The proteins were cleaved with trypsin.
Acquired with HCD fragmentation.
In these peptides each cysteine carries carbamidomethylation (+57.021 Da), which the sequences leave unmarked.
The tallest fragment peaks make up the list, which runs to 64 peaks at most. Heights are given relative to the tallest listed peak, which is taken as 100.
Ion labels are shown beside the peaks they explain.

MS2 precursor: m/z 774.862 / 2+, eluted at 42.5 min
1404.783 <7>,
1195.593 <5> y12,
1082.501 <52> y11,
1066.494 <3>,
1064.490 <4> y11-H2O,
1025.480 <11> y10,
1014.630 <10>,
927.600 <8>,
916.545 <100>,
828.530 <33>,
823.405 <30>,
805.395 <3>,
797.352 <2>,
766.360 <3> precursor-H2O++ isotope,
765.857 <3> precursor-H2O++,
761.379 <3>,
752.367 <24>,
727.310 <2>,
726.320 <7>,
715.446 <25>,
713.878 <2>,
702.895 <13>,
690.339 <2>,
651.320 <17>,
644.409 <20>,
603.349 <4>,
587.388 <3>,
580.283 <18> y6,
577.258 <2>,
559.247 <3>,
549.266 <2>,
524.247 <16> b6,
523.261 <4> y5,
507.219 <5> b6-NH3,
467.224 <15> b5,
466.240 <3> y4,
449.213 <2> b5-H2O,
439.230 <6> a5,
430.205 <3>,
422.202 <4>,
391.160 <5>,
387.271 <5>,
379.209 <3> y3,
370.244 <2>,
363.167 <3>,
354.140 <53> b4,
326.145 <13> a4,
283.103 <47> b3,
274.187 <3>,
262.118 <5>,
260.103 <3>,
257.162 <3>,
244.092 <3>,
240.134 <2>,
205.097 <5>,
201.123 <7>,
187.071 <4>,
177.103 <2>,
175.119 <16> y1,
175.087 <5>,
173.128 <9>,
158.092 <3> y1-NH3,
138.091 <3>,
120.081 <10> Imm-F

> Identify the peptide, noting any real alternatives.
[Gln->pyro-Glu]-QGNALGWATSGGSGFR
Confidence: 99%
Next best: nothing close

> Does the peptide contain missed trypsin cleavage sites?
None present.

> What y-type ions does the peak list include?
y1, y3, y4, y5, y6, y10, y11 and y12.